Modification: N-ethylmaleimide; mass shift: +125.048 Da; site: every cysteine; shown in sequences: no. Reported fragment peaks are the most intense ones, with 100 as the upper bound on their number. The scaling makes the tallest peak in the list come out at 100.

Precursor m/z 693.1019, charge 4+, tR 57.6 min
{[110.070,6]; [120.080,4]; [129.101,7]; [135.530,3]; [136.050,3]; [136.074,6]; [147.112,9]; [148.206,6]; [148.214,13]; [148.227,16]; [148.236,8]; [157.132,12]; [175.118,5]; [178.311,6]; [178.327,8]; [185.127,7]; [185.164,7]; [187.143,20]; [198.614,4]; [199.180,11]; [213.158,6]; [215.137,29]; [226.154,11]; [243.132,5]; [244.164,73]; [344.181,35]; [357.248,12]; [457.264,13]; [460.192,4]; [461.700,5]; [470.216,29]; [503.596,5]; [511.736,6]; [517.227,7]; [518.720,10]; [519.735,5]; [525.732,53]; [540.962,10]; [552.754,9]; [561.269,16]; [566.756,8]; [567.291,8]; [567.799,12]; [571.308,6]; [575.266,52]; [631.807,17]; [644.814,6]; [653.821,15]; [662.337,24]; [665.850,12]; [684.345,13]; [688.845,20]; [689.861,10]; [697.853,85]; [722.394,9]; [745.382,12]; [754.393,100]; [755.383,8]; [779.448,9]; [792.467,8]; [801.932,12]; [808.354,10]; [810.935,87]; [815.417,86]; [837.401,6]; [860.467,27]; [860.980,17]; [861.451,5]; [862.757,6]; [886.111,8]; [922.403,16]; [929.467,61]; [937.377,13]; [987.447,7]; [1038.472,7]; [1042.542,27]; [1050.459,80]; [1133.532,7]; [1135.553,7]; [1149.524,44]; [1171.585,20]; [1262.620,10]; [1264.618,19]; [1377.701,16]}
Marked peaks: y1 = 147.112; y2 = 244.164; y3 = 357.248; y8 = 792.467; y11++ = 567.291; y12++ = 662.337; y13++ = 697.853; y14++ = 754.393; y15++ = 810.935; y15+++ = 540.962; y16++ = 860.467; y23++ = 1171.585; y26+++ = 886.111; b2 = 185.127; b8 = 808.354; b10 = 922.403; b10++ = 461.700; b11 = 1050.459; b11++ = 525.732; b12 = 1149.524; b12++ = 575.266; b13 = 1262.620; b13++ = 631.807; y1-H2O = 129.101; y2-H2O = 226.154; y12-NH3++ = 653.821; y13-CH4SO++ = 665.850; y14-CH4SO++ = 722.394; b11-NH3++ = 517.227; b12-NH3++ = 566.756; a2 = 157.132; precursor-NH3++++ = 688.845; internal-VL-CO = 185.164; internal-VL = 213.158; immonium H = 110.070
Peptide candidates: {"IAENHGADGGQVLIAW(+3.99)GM(+15.99)HGGHAIIPK": "80%", "IAENHGADGGQVLIAW(+3.99)GMH(+15.99)GGHAIIPK": "10%"}

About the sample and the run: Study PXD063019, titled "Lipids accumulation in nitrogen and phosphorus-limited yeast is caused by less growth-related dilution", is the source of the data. The study covers Yarrowia lipolytica and Rhodotorula toruloides. The sample: strain: IFO0880; material: cells; method: label-free data-dependent acquisition, Orbitrap Fusion Lumos. Proteolysis was carried out with trypsin. Tandem mass spectra were obtained by HCD.